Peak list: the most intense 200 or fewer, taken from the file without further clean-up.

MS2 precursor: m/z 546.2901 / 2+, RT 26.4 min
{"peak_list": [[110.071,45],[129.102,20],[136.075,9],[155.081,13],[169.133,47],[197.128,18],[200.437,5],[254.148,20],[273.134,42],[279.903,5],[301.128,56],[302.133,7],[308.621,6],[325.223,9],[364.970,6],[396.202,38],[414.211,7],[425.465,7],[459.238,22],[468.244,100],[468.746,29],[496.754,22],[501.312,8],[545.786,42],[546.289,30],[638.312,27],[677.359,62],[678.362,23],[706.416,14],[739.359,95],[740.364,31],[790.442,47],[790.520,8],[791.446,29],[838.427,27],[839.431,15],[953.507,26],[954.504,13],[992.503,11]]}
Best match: VGPVTSEFAGK
Chance of being right: 0.99
Other possibilities: none close
PTMs: none; Chemical formula: C49H78N12O16; Mass error: -0.2 ppm; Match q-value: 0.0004; From protein: Carbon monoxide dehydrogenase subunit G (CoxG) family protein (MSMEG_0749, A0QQG7); Taxon: Mycolicibacterium smegmatis; Order not shown by the fragments: S6-K11
Fragment matches:
- 129.10: a2
- 155.08: int(GP)
- 169.13: int(PV-CO)
- 197.13: int(PV)
- 254.15: b3
- 459.24: y9-H2O^2
- 468.24: y9^2
- 468.75: y9^2 isotope
- 496.75: y10^2
- 546.29: precursor^2
- 638.31: y6
- 739.36: y7
- 740.36: y7 isotope
- 838.43: y8
- 839.43: y8 isotope
- 992.50: y10

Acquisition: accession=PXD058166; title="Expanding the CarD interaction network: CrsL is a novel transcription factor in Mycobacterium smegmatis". This sample is of Mycolicibacterium smegmatis origin. Conditions of this sample: material: cells; genotype: wild type (untagged); time: stationary phase (24 h); medium: Middlebrook 7H9 with 0.2% glycerol and 0.05% Tween 80; extract: anti-FLAG immunoprecipitation eluate. enzyme=trypsin. The fragmentation method was HCD, and the measurements were made on Orbitrap Fusion Lumos.